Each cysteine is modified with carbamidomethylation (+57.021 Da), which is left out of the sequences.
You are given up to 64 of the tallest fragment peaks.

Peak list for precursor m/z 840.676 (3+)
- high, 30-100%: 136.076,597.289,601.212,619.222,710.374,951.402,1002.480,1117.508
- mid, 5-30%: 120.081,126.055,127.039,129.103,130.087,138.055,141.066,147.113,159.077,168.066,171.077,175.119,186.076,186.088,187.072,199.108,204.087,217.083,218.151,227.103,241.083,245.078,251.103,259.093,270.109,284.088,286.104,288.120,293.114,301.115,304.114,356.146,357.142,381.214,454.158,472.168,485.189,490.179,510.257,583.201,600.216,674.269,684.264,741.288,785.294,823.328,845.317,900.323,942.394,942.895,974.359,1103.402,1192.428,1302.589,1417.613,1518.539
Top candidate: GETSDEPEEEDGQDYELSEYAK
ID confidence: 0.99
Other contenders: -
Formula: C104H150N24O49 | Calculated mass: 2518.9983 Da | Matched intensity: 77% | Bond coverage: 16 of 21 | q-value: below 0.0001 | Protein: procollagen-proline 4-dioxygenase (692683, Q53EK0) | Protein positions: 267-288 | Species: Bombyx mori
Peak identities:
136.076	imm(Y)
951.402	y16^2
710.374	y6
597.289	y5
1117.508	y9
619.222	b6
1002.480	y8
601.212	b6-H2O
147.113	y1
129.103	y1-H2O
381.214	y3
187.072	b2
218.151	y2
227.103	internal EP
600.216	internal PEEED
159.077	a2
356.146	internal EPE
942.895	y16-NH3^2
130.087	y1-NH3
510.257	y4
1518.539	b14
199.108	internal EP-CO
472.168	b5-H2O
485.189	internal EPEE
1302.589	y11
288.120	b3
245.078	internal DE
942.394	y16-H2O^2
293.114	internal YE
974.359	b9
490.179	b5
845.317	b8
301.115	internal DGQ
241.083	internal EE-H2O
1417.613	y12
1103.402	b10
217.083	internal SE
304.114	internal TSD
186.088	internal GQ
270.109	b3-H2O
357.142	b4-H2O
259.093	internal EE
286.104	internal TSD-H2O

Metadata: Species: Bombyx mori. The protease here was trypsin. Spectra were acquired by HCD fragmentation; the instrument was Q Exactive HF.